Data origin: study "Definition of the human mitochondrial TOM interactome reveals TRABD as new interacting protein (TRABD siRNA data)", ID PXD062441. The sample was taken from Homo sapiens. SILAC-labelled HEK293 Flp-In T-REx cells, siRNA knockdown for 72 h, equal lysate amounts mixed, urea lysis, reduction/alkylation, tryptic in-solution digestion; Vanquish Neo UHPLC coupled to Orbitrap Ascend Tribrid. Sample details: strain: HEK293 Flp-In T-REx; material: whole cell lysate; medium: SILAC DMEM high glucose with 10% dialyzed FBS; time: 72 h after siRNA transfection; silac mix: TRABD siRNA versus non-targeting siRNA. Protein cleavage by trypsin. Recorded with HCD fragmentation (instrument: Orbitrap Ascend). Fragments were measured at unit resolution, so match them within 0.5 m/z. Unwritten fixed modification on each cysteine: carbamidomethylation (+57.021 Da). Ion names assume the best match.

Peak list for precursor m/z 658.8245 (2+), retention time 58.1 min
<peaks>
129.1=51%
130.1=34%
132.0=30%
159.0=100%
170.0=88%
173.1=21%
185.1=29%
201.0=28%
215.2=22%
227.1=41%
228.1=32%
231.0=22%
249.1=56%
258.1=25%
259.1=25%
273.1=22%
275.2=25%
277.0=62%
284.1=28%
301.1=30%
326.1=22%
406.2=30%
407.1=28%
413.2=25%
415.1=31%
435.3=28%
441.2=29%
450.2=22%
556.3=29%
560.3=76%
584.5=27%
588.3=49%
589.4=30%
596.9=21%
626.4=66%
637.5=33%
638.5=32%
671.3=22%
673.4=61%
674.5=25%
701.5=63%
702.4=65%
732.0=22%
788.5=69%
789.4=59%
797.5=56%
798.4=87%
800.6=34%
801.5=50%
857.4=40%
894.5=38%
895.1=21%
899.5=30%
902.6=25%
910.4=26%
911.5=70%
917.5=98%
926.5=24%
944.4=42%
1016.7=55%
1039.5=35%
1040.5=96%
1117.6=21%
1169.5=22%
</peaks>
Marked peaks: y1 +R[+10.0083] (185.1); y5 (626.4); y6 +Y (789.4); y7 +L (902.6); y8 +N (1016.7); b2 +NW (301.1); b3 +N (415.1); b6 +LYP (788.5); y3-NH3 (441.2); b2-NH3 (284.1); b5-H2O (673.4); a2 (273.1); imm W (159.0); b5-H2O isotope (674.5)
Ranking:
#1 NWNLYPACLR[+10.0083] [99%]
Formula: C53[13C]6H87N13[15N]4O15S
Theoretical neutral mass: 1315.6371 Da
Intensity explained: 24%
Bonds covered: 6 of 9
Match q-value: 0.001
Species: Homo sapiens